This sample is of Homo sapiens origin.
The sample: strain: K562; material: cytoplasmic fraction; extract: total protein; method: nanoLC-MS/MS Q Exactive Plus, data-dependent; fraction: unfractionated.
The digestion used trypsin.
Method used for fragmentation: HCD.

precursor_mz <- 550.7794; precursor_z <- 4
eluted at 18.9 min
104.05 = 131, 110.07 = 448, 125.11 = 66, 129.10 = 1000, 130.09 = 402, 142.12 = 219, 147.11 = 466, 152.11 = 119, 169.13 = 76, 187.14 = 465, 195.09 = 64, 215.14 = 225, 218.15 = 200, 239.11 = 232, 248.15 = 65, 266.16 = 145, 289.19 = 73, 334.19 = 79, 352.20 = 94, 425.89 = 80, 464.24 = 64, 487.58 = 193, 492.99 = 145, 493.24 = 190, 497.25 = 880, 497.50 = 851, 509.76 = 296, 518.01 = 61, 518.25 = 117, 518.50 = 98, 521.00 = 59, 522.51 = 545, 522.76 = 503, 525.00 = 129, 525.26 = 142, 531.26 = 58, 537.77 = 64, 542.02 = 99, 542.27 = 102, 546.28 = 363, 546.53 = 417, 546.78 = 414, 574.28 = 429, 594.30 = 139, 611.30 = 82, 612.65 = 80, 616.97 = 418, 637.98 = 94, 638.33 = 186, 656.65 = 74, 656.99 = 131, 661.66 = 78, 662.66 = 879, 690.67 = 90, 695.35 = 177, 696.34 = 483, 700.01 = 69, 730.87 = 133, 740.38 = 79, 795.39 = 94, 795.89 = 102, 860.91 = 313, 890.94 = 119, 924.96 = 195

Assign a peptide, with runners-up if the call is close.
1) LTHKMEANKENREAQMAAK, very strong, 99%

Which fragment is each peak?
104.05  immonium M
110.07  immonium H
129.10  y1-H2O
130.09  y1-NH3
147.11  y1
187.14  a2
215.14  b2
218.15  y2
239.11  TH internal
266.16  HK internal
289.19  y3
334.19  b3-H2O
352.20  b3
425.89  y11^3+
487.58  y13^3+
497.25  y17^4+
497.50  y17^4+ M+1
509.76  y9^2+
522.51  y18^4+
522.76  y18^4+ M+1
531.26  y5-NH3
546.28  parent-H2O^4+
546.53  parent-NH3^4+
546.78  parent-NH3^4+ M+1
574.28  y10^2+
594.30  b15^3+
616.97  y16^3+
637.98  b16^3+
638.33  y11^2+
661.66  b17^3+
662.66  y17^3+
695.35  y12^2+
696.34  y18^3+
730.87  y13^2+
740.38  b6
795.39  y14^2+
795.89  y14^2+ M+1
860.91  y15^2+
890.94  b15^2+
924.96  y16^2+